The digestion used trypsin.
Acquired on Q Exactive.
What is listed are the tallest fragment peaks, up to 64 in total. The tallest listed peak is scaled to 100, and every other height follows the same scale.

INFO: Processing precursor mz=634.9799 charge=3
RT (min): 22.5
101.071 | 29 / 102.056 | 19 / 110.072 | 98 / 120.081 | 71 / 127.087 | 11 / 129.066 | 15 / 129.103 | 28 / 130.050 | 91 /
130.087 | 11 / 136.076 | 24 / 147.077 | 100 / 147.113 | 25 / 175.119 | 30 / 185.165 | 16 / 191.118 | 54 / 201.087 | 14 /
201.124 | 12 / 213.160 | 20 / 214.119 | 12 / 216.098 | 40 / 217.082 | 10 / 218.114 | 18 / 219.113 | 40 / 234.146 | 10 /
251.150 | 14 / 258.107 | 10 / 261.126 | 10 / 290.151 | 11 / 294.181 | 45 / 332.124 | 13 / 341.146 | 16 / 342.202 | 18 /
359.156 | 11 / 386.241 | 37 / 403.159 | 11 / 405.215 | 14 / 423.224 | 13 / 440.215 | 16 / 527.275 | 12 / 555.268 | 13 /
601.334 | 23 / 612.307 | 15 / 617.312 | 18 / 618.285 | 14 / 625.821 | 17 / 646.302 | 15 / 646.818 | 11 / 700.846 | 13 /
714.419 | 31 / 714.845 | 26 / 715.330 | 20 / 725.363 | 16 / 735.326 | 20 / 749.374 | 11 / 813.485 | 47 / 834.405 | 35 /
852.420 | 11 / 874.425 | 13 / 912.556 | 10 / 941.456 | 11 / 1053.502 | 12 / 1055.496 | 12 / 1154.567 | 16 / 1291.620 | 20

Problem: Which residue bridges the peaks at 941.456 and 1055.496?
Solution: Observed difference: 114.040. Matching residue: asparagine (N). Residue mass: 114.043.

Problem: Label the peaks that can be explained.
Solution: imm(Q) = 101.071 | imm(H) = 110.072 | imm(F) = 120.081 | y1-18 = 129.066 | y1-17 = 130.050 | y1 = 147.077 | a2 = 191.118 | y2-17 = 201.087 | internal-NV = 214.119 | internal-GSA = 216.098 | internal-TD = 217.082 | y2 = 218.114 | b2 = 219.113 | internal-HI = 251.150 | b3 = 290.151 | a5 = 527.275 | b5 = 555.268 | y6 = 612.307 | b13^2+ = 714.845 | b7 = 725.363 | y7 = 749.374 | b16-18^2+ = 834.405 | b9 = 941.456 | b10 = 1055.496 | b11 = 1154.567 | b12 = 1291.620

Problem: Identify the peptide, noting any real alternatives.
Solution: AFAQHGLTDNVHHIGSAQ
Match confidence: high, 99%